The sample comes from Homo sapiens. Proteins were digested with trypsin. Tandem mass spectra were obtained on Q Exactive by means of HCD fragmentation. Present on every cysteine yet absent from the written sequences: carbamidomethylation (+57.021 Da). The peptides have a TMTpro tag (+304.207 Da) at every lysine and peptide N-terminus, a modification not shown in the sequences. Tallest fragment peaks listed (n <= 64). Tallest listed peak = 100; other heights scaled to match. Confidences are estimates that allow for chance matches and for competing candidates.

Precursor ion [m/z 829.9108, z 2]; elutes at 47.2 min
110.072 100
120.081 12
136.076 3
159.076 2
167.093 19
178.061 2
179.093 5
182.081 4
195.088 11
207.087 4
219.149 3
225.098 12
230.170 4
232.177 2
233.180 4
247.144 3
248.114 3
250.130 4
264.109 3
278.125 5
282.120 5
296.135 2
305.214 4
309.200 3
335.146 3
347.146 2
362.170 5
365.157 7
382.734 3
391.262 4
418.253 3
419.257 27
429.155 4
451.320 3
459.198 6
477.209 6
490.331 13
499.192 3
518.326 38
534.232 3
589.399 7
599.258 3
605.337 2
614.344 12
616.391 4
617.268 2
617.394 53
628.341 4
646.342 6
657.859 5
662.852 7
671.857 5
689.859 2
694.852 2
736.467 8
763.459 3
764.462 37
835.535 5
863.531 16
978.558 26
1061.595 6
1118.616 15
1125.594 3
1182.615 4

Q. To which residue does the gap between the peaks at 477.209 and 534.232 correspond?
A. Between the peaks lies a gap of 57.023, matching glycine (G), for which the residue mass is 57.021.

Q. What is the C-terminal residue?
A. Y, that is, tyrosine.

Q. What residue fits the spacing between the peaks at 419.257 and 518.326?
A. Gap 99.069: valine (V), residue mass 99.068.

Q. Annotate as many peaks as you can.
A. imm H at 110.072, imm F at 120.081, imm Y at 136.076, SA internal at 159.076, GH-CO internal at 167.093, y1 at 182.081, GH internal at 195.088, HS-H2O internal at 207.087, VF-CO internal at 219.149, HS internal at 225.098, VF internal at 247.144, GHS-H2O internal at 264.109, HSA-H2O internal at 278.125, GHS internal at 282.120, HSA internal at 296.135, cleaved tag at 305.214, FVD internal at 362.170, a1 at 391.262, b1 at 419.257, M(+15.99)GHS internal at 429.155, y4-H2O at 459.198, y4 at 477.209, a2 at 490.331, b2 at 518.326, y5 at 534.232, a3 at 589.399, y6-CH4SO at 617.268, b3 at 617.394, b10-H2O++ at 694.852, a4 at 736.467, b4 at 764.462, a5 at 835.535, b5 at 863.531, b6 at 978.558, b7-CH4SO at 1061.595, b8-CH4SO at 1118.616, b7 at 1125.594, b8 at 1182.615

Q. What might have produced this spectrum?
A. NVVFVDM(+15.99)GHSAY
Est. probability: 99%
Close rivals: none close